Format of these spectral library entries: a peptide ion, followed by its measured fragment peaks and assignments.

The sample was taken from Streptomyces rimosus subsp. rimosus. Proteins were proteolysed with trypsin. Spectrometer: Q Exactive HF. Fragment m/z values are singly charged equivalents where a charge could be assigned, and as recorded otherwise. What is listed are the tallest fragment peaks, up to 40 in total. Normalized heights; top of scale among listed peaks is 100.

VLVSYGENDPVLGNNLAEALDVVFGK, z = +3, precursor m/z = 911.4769
201.124/2%
204.135/3% <y2>
212.103/3%
213.160/9% <b2>
296.197/2%
325.188/2%
330.182/3%
351.204/7% <y3>
417.213/3%
431.230/3%
450.274/4% <y4>
468.219/2%
482.311/4%
512.289/3%
530.299/4%
549.340/2% <y5>
569.293/4%
610.372/3%
640.332/6%
643.383/2%
661.395/2%
664.368/4% <y6>
753.418/6%
777.454/3% <y7>
822.442/3%
848.490/6% <y8>
866.503/4%
907.503/11%
935.523/4%
977.529/9% <y9>
987.531/4%
1004.555/100%
1048.573/15% <y10>
1117.643/4%
1161.655/3% <y11>
1173.580/4% <b11>
1204.670/10%
1300.717/3%
1317.763/3%
1446.761/2% <y14>
Posterior probability: 0.99

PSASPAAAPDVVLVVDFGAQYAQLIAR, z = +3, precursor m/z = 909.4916
228.135/15% <a3>
246.157/21% <y2>
284.123/13% <internal APD>
285.157/16%
312.155/11% <internal PDV>
318.149/12%
359.240/10% <y3>
397.204/12%
472.326/10% <y4>
582.286/24% <b7>
600.385/13% <y5>
635.315/12% <b8-H2O>
646.373/11%
647.377/29%
653.325/37% <b8>
671.423/21% <y6>
674.429/19%
834.484/36% <y7>
837.475/11%
861.418/9%
865.402/19% <b10>
892.460/10%
962.546/30% <y8>
964.475/74% <b11>
997.509/15%
1033.583/26% <y9>
1063.545/100% <b12>
1068.537/17%
1086.677/16%
1090.603/68% <y10>
1130.628/10%
1144.534/10%
1169.591/15%
1176.627/54% <b13>
1237.670/41% <y11>
1275.698/16% <b14>
1352.698/62% <y12>
1419.845/11%
1451.767/41% <y13>
1550.838/13% <y14>
Posterior probability: 0.99